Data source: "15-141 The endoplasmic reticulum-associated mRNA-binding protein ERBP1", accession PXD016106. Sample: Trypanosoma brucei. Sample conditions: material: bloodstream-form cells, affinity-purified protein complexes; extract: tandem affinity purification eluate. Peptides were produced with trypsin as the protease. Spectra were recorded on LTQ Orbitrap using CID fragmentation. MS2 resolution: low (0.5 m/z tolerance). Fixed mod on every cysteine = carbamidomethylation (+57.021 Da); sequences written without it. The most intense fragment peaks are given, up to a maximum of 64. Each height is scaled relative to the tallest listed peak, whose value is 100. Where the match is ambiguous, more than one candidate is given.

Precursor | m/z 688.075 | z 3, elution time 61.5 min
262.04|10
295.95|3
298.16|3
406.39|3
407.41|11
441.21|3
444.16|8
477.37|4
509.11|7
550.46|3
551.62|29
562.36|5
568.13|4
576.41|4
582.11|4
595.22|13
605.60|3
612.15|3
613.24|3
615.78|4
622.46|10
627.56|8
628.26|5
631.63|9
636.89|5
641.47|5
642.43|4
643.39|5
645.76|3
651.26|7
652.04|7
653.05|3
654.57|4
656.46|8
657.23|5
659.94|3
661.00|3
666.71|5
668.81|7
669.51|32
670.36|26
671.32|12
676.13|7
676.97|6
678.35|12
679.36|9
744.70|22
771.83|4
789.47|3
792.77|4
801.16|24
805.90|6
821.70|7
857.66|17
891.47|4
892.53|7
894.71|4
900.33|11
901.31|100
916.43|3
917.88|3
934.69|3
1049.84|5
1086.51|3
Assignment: TCSLILIVLDIAKPLQHK
Certainty: 0.99
Chemical formula: C94H164N24O25S | Theoretical neutral mass: 2061.2020 Da | Bond coverage: 5 of 17 | Protein: Developmentally regulated GTP-binding protein, putative (Tb10.6k15.3970, Q38AS7) | Position in protein: 140-157 | Neutral mass: 2061.203 Da | Residues whose order the peaks leave open: T1-C2, L9-K18
Labelled peaks:
262.04|10 b2
295.95|3 n/a
298.16|3 n/a
406.39|3 n/a
407.41|11 n/a
441.21|3 n/a
444.16|8 b4-H2O
477.37|4 n/a
509.11|7 n/a
550.46|3 n/a
551.62|29 n/a
562.36|5 n/a
568.13|4 n/a
576.41|4 n/a
582.11|4 n/a
595.22|13 n/a
605.60|3 n/a
612.15|3 n/a
613.24|3 n/a
615.78|4 n/a
622.46|10 y5 or y11-H2O 2+
627.56|8 n/a
628.26|5 n/a
631.63|9 y11 2+
636.89|5 n/a
641.47|5 n/a
642.43|4 n/a
643.39|5 n/a
645.76|3 n/a
651.26|7 n/a
652.04|7 n/a
653.05|3 n/a
654.57|4 n/a
656.46|8 n/a
657.23|5 n/a
659.94|3 n/a
661.00|3 n/a
666.71|5 n/a
668.81|7 n/a
669.51|32 n/a
670.36|26 n/a
671.32|12 n/a
676.13|7 n/a
676.97|6 n/a
678.35|12 n/a
679.36|9 n/a
744.70|22 y13 2+
771.83|4 n/a
789.47|3 n/a
792.77|4 n/a
801.16|24 y14 2+ or b7
805.90|6 n/a
821.70|7 n/a
857.66|17 y15 2+
891.47|4 n/a
892.53|7 n/a
894.71|4 n/a
900.33|11 b8
901.31|100 y16 2+
916.43|3 y8-H2O
917.88|3 n/a
934.69|3 n/a
1049.84|5 n/a
1086.51|3 n/a